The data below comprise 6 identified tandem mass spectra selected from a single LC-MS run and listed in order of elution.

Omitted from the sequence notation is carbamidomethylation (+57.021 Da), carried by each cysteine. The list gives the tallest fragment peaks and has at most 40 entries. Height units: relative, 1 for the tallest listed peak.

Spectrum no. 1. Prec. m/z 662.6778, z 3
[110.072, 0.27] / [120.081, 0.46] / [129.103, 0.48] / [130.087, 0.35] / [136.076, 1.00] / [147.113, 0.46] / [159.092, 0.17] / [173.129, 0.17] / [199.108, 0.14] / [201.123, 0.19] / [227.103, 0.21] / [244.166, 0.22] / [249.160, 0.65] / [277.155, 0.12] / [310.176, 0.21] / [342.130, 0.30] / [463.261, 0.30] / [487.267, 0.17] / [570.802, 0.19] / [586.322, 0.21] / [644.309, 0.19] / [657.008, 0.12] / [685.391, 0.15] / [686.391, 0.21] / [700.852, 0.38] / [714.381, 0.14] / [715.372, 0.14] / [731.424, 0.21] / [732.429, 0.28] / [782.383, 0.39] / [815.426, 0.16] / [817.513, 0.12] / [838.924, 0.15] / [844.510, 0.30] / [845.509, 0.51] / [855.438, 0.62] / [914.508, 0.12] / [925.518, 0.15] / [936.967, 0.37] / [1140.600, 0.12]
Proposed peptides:
  LYSLRWISDHEYLYK, probability 99%
Precursor mass error: +3.5 ppm
Organism: Homo sapiens
Marked peaks: immonium Y 136.076 | a2 249.160 | y13 2+ 855.438 | y1-H2O 129.103 | y1 147.113 | b12 2+ 782.383 | b11 2+ 700.852 | y14 2+ 936.967 | y1-NH3 130.087 | immonium H 110.072 | y4 586.322 | y2 310.176 | internal SL 201.123 | internal SL-CO 173.129 | immonium W 159.092 | b13 2+ 838.924 | y5 715.372 | b2 277.155

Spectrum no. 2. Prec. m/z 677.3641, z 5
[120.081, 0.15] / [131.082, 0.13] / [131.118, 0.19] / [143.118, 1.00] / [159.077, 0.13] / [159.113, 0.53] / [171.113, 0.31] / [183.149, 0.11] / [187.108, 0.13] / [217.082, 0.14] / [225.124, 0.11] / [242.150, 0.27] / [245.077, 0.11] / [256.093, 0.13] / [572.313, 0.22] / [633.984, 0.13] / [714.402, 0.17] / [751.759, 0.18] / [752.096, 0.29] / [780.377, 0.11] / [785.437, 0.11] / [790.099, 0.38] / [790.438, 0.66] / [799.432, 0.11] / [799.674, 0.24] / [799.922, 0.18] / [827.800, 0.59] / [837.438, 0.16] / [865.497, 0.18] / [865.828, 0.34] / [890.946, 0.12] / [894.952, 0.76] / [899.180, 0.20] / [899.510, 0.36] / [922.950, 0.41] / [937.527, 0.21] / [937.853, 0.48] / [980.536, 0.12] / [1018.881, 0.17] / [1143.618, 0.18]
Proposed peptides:
  GLGTDEDTIIDIITHRSNVQRQQIRQTFK, probability 90%
Precursor mass error: +2.6 ppm
Organism: Homo sapiens
Marked peaks: a2 143.118 | y19 3+ 13C 790.438 | y20 3+ 827.800 | y23 3+ 13C 937.853 | y19 3+ 790.099 | y22 3+ 13C 899.510 | y21 3+ 13C 865.828 | b2 171.113 | y18 3+ 13C 752.096 | y23 3+ 937.527 | y22 3+ 899.180 | y18 3+ 751.759 | y21 3+ 865.497 | y25 3+ 1018.881 | immonium F 120.081 | y24 3+ 980.536

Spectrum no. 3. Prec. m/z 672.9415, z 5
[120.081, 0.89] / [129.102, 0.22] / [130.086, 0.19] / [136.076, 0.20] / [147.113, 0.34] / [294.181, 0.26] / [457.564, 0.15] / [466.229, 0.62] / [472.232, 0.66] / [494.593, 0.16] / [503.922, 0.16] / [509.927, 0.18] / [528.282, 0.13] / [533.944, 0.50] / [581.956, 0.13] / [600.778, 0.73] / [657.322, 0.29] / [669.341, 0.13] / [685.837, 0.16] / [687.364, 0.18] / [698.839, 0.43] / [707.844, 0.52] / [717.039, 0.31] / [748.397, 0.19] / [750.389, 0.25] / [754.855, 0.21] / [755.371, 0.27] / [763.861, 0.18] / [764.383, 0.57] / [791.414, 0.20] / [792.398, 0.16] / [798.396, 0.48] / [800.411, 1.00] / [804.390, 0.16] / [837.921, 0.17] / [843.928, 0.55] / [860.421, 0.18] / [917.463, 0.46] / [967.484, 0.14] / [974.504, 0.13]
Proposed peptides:
  (ac)-SRGSSAGFDRHITIFSPEGRLYQVEYAFK, probability 90%
Precursor mass error: +0.7 ppm
Organism: Homo sapiens
Marked peaks: y13 2+ 800.411 | immonium F 120.081 | b11 2+ 600.778 | b13 3+ 472.232 | b14 2+ 764.383 | y14 2+ 843.928 | b13 2+ 707.844 | y13 3+ 533.944 | y15 2+ 917.463 | b13-H2O 2+ 698.839 | y1 147.113 | y5 657.322 | y2 294.181 | y1-H2O 129.102 | immonium Y 136.076 | y13-H2O 2+ 791.414 | y1-NH3 130.086 | y11 2+ 687.364 | b14 3+ 509.927 | b15 2+ 837.921 | y4 528.282 | parent-H2O 5+ 669.341

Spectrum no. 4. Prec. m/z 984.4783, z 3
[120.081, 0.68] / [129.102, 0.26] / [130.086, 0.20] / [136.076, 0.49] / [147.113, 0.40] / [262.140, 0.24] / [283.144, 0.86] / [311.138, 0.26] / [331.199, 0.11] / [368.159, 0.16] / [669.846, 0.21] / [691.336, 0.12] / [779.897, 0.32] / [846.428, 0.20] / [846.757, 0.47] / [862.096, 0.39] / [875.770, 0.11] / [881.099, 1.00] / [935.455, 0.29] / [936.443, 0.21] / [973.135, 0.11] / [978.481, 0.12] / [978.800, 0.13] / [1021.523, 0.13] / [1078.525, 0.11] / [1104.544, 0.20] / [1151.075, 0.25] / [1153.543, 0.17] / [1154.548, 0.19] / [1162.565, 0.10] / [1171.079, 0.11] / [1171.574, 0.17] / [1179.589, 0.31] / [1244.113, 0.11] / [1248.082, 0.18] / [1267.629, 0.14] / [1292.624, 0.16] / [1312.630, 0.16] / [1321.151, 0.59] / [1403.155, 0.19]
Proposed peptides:
  FYGPEGPYGVFAGRDASRGLATFCLDK, probability 90%
Precursor mass error: +2.0 ppm
Organism: Homo sapiens
Marked peaks: y25 3+ 881.099 | a2 283.144 | immonium F 120.081 | y25 2+ 1321.151 | immonium Y 136.076 | y1 147.113 | y24 3+ 862.096 | y22 2+ 1179.589 | y26 3+ 935.455 | b2 311.138 | y1-H2O 129.102 | y21 2+ 1151.075 | y2 262.140 | y12 2+ 669.846 | y1-NH3 130.086 | b26 2+ 1403.155 | y22-NH3 2+ 13C 1171.574 | y24 2+ 1292.624 | y25-NH3 2+ 1312.630 | b3 368.159 | y11 1267.629 | parent-NH3 3+ 978.800 | parent-H2O 3+ 978.481 | y22-NH3 2+ 1171.079 | y23 2+ 1244.113

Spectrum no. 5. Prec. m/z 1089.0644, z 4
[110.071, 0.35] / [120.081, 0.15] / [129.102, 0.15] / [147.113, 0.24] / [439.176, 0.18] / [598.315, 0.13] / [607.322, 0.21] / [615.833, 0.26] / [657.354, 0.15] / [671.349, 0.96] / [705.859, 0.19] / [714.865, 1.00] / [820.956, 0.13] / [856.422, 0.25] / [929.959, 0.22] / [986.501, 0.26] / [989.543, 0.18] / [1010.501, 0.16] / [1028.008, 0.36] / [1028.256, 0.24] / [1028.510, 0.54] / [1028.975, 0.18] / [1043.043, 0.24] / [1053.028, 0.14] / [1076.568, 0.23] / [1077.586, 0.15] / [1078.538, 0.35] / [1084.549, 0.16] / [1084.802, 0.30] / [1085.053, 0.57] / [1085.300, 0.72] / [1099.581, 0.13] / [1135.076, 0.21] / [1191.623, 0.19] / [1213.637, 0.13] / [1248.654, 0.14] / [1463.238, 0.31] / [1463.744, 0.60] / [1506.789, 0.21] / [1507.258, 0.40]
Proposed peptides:
  GRVYAELTVSHQSPGEFLLITGSGSELHDLRWIEEEAVK, probability 90%
Precursor mass error: +4.8 ppm
Organism: Homo sapiens
Marked peaks: b13 2+ 714.865 | b12 2+ 671.349 | parent-NH3 4+ 13C2 1085.300 | y26 2+ 13C 1463.744 | parent-NH3 4+ 13C 1085.053 | y18 2+ 13C 1028.510 | y18 2+ 1028.008 | immonium H 110.071 | y19 2+ 1078.538 | y26 2+ 1463.238 | parent-NH3 4+ 1084.802 | b18 2+ 986.501 | b16 2+ 856.422 | b19 2+ 1043.043 | y1 147.113 | b10 1076.568 | b17 2+ 929.959 | b11 2+ 607.322 | y20 2+ 1135.076 | y27 2+ 1506.789 | y21 2+ 1191.623 | b13-H2O 2+ 705.859 | b9 989.543 | parent-H2O 4+ 1084.549 | y1-H2O 129.102 | immonium F 120.081 | b20 2+ 1099.581 | b11 1213.637 | b11-H2O 2+ 598.315

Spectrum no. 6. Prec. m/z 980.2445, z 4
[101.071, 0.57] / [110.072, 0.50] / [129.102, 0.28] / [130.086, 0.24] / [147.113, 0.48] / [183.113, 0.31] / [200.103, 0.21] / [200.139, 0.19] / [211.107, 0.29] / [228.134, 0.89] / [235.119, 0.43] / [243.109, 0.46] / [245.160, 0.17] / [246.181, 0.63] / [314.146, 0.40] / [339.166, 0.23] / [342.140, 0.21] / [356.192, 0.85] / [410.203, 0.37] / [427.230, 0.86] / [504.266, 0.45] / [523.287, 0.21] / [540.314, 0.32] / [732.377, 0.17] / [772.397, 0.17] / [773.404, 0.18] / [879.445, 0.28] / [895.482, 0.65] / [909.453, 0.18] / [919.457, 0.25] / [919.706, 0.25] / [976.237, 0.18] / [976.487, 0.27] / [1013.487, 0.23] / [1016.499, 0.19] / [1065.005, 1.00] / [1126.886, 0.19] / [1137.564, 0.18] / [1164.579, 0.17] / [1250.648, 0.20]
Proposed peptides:
  LNQALLDLHALGSARTDPHLCDFLETHFLDEEVK, probability 90%
Precursor mass error: +1.8 ppm
Organism: Homo sapiens
Marked peaks: y17 2+ 1065.005 | b2 228.134 | b4 427.230 | b3 356.192 | b17 2+ 895.482 | y2 246.181 | immonium Q 101.071 | immonium H 110.072 | y1 147.113 | internal NQ 243.109 | y4 504.266 | internal PH 235.119 | internal NQA 314.146 | b4-NH3 410.203 | b5 540.314 | b2-NH3 211.107 | y7 879.445 | y1-H2O 129.102 | y1-NH3 130.086 | b3-NH3 339.166 | internal QA 200.103 | b5-NH3 523.287 | y8 1016.499 | y29 3+ 1126.886 | a2 200.139 | y6 732.377 | y30 3+ 1164.579

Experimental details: The biological source of the sample is Homo sapiens. The sample: method: Q Exactive, LC-MS/MS. Peptides were produced with trypsin as the protease. Note that fragmentation was by HCD.